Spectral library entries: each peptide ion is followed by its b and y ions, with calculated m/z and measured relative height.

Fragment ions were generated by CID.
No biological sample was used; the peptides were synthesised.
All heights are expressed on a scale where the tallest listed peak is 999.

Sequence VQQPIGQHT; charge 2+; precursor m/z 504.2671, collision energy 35
228.13 360 b2
257.12 40 y2
356.19 370 b3
385.18 50 y3
390.70 70 y7^2
442.20 280 y4
444.74 260 b8^2
453.25 40 b4
454.73 100 y8^2
555.29 20 y5
566.33 90 b5
623.35 20 b6
652.34 999 y6
751.41 20 b7
780.40 480 y7
888.47 30 b8

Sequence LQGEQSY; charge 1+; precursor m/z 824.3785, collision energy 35
242.15 90 b2
269.11 30 y2
299.17 50 b3
397.17 400 y3
428.21 450 b4
526.21 40 y4
556.27 889 b5
583.24 539 y5
643.30 999 b6
711.29 150 y6

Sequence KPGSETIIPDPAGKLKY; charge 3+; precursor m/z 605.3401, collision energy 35
182.08 60 y1
185.61 30 b4^2
226.15 20 b2
283.18 10 b3
310.18 40 y2
340.21 30 y6^2
357.20 20 b7^2
370.21 20 b4
388.74 639 y7^2
413.74 50 b8^2
423.26 60 y3
446.25 30 y8^2
462.26 30 b9^2
494.78 779 y9^2
499.25 60 b5
519.78 30 b10^2
551.36 180 y4
568.30 70 b11^2
608.38 30 y5
632.33 10 b13^2
658.38 40 y12^2
679.41 140 y6
696.38 90 b14^2
713.38 470 b7
722.91 20 y13^2
752.92 110 b15^2
766.42 80 y14^2
776.47 619 y7
794.93 90 y15^2
816.97 360 b16^2
826.47 999 b8
843.46 240 y16^2
891.49 70 y8
988.55 370 y9
1038.55 290 b10
1101.63 10 y10